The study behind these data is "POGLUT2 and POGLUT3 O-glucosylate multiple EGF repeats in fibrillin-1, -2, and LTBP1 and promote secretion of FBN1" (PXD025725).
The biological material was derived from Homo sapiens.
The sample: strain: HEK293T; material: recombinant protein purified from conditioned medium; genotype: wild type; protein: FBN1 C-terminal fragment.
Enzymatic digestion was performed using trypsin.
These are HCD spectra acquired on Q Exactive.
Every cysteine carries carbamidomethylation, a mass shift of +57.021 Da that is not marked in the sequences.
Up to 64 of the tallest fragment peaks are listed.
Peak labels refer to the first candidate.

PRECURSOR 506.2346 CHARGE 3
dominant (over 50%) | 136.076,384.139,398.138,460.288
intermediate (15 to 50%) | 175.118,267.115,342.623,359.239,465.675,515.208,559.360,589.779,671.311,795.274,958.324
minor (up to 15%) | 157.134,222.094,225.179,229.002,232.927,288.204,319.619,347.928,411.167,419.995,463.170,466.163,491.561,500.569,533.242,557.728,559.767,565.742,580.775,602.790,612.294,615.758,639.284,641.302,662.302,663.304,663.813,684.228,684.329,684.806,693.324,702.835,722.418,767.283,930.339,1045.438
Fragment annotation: 175.118: y1, 288.204: y2, 359.239: y3, 460.288: y4, 559.360: y5, 722.418: y6, 693.324: y11^2, 795.274: b6, 958.324: b7, 602.790: y10-18^2, 684.329: y11-18^2, 684.806: y11-17^2, 267.115: a2, 767.283: a6, 930.339: a7, 500.569: p-17^3, 136.076: imm Y
Interpretation: MYLGYEYVTAIR with a potassium ion in place of a proton (+37.956 Da); the site is not settled
P(correct): 90%
Protein: Serotransferrin (TF, P02787)
Location: 332-343
Organism: Homo sapiens
Precursor neutral mass: 1515.682 Da